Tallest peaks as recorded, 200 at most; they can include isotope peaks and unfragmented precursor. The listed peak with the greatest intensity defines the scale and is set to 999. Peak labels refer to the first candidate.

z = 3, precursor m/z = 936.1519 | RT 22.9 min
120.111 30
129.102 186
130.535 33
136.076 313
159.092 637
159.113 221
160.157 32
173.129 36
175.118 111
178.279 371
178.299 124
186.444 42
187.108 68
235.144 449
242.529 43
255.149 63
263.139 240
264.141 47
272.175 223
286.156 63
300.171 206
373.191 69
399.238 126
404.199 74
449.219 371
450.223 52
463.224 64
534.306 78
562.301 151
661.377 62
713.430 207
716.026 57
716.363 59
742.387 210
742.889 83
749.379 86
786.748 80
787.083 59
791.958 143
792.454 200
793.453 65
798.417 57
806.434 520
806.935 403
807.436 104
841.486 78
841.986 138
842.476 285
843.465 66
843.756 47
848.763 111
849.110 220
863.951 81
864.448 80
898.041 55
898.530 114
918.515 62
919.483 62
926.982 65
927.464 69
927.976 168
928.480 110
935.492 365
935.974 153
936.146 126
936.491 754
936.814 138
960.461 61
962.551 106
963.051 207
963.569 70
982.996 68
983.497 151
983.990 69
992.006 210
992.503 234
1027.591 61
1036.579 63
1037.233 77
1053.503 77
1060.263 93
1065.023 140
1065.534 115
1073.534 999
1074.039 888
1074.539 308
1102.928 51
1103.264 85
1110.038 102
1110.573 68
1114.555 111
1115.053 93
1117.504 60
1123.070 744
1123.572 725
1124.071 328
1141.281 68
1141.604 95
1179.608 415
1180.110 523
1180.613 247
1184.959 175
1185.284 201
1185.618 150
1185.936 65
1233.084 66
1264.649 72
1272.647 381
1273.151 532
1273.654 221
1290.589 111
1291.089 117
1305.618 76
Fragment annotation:
175.118  y1+
713.430  y6+
842.476  y7+
742.387  y12++
806.434  y13++
863.951  y14++
927.976  y15++
992.006  y16++
1073.534  y17++
1123.070  y18++
1179.608  y19++
786.748  y19+++
1272.647  y20++
263.139  b2+
449.219  b3+
562.301  b4+
661.377  b5+
982.996  b15++
983.497  y16-NH3++
1065.023  y17-NH3++
1114.555  y18-NH3++
235.144  a2+
534.306  a4+
936.146  prec+++
272.175  int(WL-CO)
286.156  int(VW)
300.171  int(WL)
399.238  int(VWL)
136.076  imm(Y)
159.092  imm(W)
264.141  b2+ M+1
450.223  b3+ M+1
742.889  y12++ M+1
787.083  y19+++ M+1
806.935  y13++ M+1
807.436  y13++ M+2
864.448  y14++ M+1
928.480  y15++ M+1
983.990  y16-NH3++ M+1
992.503  y16++ M+1
1074.039  y17++ M+1
1074.539  y17++ M+2
1115.053  y18-NH3++ M+1
1123.572  y18++ M+1
1124.071  y18++ M+2
1180.110  y19++ M+1
1180.613  y19++ M+2
1273.151  y20++ M+1
1273.654  y20++ M+2
Peptide call: YVWLVYQQDKPLRC(+57.02)DEPILTNR - confident
Mods: carbamidomethylation on C14
Formula: C127H196N34O36S
Calculated mass: 2805.4272 Da
Intensity explained: 65%
Bonds covered: 12 of 21
Protein match: Phosphatidylethanolamine-binding protein 2 (Pbp2, Q8VIN1)
Location: 120-141
Species: Mus musculus
Precursor neutral mass: 2805.434 Da
Order not shown by the fragments: Y1-V2, P11-D15, P17-N21

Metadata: Taxon: Mus musculus. Sample conditions: material: chromatoid body from testis; genotype: Smg6 germ-cell conditional knockout (Ngn3-Cre); extract: DDX4 immunoprecipitation (chromatoid body isolation). Protein digestion was performed with trypsin. Tandem mass spectra were obtained on LTQ Orbitrap Elite by means of HCD fragmentation.